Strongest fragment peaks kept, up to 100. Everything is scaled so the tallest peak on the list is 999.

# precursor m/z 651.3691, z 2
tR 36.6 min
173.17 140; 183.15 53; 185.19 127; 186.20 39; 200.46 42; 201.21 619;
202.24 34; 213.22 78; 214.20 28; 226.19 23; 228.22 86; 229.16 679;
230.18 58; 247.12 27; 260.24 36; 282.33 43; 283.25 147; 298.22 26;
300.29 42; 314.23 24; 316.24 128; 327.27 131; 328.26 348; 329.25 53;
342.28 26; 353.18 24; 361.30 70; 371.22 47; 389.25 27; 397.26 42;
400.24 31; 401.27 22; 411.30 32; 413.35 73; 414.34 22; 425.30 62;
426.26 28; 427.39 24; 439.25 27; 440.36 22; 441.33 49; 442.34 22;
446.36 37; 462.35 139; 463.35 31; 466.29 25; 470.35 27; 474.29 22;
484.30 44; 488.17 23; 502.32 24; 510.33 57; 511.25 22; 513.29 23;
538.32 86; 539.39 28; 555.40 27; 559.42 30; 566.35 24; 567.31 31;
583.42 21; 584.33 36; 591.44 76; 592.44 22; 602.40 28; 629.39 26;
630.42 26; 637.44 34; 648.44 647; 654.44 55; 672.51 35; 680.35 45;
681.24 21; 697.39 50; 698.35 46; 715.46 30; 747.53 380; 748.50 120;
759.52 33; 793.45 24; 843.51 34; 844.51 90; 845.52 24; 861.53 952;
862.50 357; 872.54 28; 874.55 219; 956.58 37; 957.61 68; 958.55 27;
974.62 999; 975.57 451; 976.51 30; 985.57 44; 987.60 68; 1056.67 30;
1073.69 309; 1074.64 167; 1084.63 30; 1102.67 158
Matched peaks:
| m/z | ion |
|---|---|
| 201.21 | a2 |
| 229.16 | b2 |
| 260.24 | y2 |
| 300.29 | a3 |
| 328.26 | b3 |
| 361.30 | y3 |
| 413.35 | a4 |
| 441.33 | b4 |
| 462.35 | y4 |
| 463.35 | y4 iso1 |
| 538.32 | b5-NH3 |
| 539.39 | b5-NH3 iso1 |
| 555.40 | b5 |
| 591.44 | y5 |
| 592.44 | y5 iso1 |
| 637.44 | b6-NH3 |
| 648.44 | y6 |
| 654.44 | b6 |
| 747.53 | y7 |
| 748.50 | y7 iso1 |
| 843.51 | y8-H2O |
| 844.51 | y8-NH3 |
| 845.52 | y8-NH3 iso1 |
| 861.53 | y8 |
| 862.50 | y8 iso1 |
| 956.58 | y9-H2O |
| 957.61 | y9-NH3 |
| 958.55 | y9-NH3 iso1 |
| 974.62 | y9 |
| 975.57 | y9 iso1 |
| 1056.67 | y10-NH3 |
| 1073.69 | y10 |
| 1074.64 | y10 iso1 |
Shortlist:
#1 N(+0.98)LVLNVGETTIK, 0.90
#2 NLVLN(+0.98)VGETTIK, 0.05
The site of the modification is ambiguous.
Mods: deamidation on N1
Molecular formula: C57H100N14O20
Precursor error: -0.1 ppm
Observed mass: 1300.724 Da

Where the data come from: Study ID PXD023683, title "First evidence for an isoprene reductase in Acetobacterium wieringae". Sample conditions: organism: enrichment culture (Acetobacterium wieringae and Comamonas sp.); material: cells; medium: H2/bicarbonate minimal medium; treatment: no isoprene; time: 10 days. The digesting enzyme was trypsin. For these measurements the instrument was Orbitrap Fusion Lumos and fragmentation was done by HCD. Low-resolution MS/MS; allow 0.5 m/z on fragment masses.